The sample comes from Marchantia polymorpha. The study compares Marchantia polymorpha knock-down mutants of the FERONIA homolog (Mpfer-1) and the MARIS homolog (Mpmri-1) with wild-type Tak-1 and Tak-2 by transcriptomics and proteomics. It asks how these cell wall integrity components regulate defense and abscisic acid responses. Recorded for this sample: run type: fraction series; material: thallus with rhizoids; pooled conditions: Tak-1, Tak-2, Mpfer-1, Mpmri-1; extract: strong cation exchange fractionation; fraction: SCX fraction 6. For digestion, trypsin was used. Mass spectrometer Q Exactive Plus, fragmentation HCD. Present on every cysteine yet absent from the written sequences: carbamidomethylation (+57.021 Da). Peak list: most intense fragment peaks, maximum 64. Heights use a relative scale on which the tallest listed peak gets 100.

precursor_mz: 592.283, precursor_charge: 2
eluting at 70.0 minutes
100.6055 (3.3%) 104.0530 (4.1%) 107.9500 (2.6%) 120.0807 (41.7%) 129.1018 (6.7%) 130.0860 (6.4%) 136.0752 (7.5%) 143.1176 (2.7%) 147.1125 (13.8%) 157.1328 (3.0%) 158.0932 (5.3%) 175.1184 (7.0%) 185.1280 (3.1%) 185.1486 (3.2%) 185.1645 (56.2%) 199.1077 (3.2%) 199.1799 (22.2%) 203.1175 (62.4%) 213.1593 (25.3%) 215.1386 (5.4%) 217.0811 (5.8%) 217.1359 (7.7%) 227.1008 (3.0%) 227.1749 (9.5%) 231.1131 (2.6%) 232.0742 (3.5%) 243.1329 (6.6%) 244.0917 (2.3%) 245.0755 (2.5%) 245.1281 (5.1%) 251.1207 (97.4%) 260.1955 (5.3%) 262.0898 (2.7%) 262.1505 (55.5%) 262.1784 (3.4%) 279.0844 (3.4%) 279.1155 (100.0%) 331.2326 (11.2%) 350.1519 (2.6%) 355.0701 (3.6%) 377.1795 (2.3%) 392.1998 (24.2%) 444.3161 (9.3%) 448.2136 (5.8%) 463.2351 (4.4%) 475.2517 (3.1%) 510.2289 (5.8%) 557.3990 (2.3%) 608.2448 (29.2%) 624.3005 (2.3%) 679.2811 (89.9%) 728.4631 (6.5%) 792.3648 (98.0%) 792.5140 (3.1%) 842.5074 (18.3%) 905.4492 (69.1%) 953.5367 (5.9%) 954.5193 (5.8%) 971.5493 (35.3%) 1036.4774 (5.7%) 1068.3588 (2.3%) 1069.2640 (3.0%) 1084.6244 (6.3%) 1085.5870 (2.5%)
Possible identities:
1. FMIIACADSR 99%
PTMs: only the fixed ones; Cleavages seen: 8 of 9; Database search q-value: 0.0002; Neutral mass: 1182.551 Da; Stretches of unproven order: F1-M2
Ion assignments: b2 = 279.1155, y7 = 792.3648, a2 = 251.1207, y6 = 679.2811, y8 = 905.4492, y2 = 262.1505, imm. F = 120.0807, y5 = 608.2448, b3 = 392.1998, II-CO internal = 199.1799, II internal = 227.1749, y1 = 175.1184, y4 = 448.2136, y1-NH3 = 158.0932, imm. M = 104.0530, AC internal = 232.0742, IA internal = 185.1280, IA-CO internal = 157.1328, y3 = 377.1795
Further peaks fit a co-eluting peptide: VLENGNIIALK (2+, m/z 592.36): y1 = 147.1125, b2 = 213.1593, y2 = 260.1955, y3 = 331.2326, y4 = 444.3161, y5 = 557.3990, y7 = 728.4631, y8 = 842.5074, y9 = 971.5493